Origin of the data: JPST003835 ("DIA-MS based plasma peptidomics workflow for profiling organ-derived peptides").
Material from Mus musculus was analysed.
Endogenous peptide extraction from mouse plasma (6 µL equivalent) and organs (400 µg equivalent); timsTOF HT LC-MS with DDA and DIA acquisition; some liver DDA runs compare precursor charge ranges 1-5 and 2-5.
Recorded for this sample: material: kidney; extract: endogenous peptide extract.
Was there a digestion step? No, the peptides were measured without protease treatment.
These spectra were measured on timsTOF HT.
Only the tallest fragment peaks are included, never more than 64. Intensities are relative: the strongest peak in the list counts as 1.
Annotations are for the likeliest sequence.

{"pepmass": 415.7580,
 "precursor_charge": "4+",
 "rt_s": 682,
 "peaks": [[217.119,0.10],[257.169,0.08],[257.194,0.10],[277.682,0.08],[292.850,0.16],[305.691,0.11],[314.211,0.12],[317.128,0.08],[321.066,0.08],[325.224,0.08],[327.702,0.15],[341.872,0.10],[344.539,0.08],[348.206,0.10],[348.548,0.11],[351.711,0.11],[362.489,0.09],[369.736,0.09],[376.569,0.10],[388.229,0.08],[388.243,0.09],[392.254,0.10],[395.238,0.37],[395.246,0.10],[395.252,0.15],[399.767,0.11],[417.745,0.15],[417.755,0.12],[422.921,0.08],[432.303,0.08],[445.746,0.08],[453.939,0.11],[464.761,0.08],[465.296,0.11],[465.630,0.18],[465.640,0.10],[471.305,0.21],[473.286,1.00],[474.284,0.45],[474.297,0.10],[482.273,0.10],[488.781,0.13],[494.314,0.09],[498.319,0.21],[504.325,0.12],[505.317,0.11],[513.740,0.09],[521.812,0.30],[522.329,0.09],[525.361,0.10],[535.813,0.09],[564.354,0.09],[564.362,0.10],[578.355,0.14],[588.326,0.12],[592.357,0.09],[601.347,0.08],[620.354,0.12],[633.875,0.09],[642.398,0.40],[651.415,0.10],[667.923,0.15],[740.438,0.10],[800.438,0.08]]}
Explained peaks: 327.702 (b5 2+) | 348.206 (b8 3+) | 395.252 (b3-NH3) | 471.305 (b11 3+) | 473.286 (b7 2+) | 504.325 (b12 3+) | 505.317 (y4) | 521.812 (b8 2+) | 525.361 (b4) | 578.355 (b9 2+) | 642.398 (b10 2+) | 800.438 (b6-NH3)
Candidate: VRRLEYKPIKKVM
Probability: 0.99
PTMs: none; Elemental formula: C76H134N22O17S; Share of listed intensity explained: 32%; Cleavages seen: 8 of 12; Protein: Pyruvate carboxylase, mitochondrial (Pc, Q05920); Residues: 29-41; Taxon: Mus musculus; Neutral mass: 1659.003 Da